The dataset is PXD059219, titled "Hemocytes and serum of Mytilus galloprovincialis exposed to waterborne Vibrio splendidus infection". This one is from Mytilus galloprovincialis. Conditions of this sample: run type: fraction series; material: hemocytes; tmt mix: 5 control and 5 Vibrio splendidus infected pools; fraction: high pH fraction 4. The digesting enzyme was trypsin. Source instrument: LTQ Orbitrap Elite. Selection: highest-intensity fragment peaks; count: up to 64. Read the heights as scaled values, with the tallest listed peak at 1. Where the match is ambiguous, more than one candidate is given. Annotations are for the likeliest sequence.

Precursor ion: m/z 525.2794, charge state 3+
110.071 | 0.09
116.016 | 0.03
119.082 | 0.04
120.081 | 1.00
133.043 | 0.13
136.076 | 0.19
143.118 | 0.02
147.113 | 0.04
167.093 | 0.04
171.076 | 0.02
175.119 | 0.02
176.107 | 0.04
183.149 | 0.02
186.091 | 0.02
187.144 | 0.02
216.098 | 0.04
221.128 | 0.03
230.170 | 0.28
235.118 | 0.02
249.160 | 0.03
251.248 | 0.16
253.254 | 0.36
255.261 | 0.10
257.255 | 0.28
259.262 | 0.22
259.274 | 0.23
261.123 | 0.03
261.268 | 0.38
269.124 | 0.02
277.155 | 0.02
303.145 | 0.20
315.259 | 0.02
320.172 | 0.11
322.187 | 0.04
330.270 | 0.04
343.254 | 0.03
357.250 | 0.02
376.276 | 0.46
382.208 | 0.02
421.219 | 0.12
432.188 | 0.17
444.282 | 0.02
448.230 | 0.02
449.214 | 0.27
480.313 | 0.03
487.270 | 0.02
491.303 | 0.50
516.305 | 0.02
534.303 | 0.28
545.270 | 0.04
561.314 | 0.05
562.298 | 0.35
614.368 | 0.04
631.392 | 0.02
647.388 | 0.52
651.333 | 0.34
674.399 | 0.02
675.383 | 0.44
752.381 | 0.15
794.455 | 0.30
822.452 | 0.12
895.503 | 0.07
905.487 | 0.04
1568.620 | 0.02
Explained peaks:
y1	376.276
y2	491.303
y3	651.333
y4	752.381
b2	320.172
b3	449.214
b4	562.298
b5	675.383
b6	822.452
b2-NH3	303.145
b3-NH3	432.188
b4-NH3	545.270
b7-H2O	905.487
a3	421.219
a4	534.303
a5	647.388
a6	794.455
imm(F)	120.081
imm(C(cam))	133.043
imm(Y)	136.076
whole tag	230.170
Best hit: YRELLFTC(cam)DK(tmt) [very strong]
Elemental formula: C68[13C]4H113N16[15N]O20S; Precursor error: -0.6 ppm; Matched intensity: 68%; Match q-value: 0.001; Observed mass: 1572.816 Da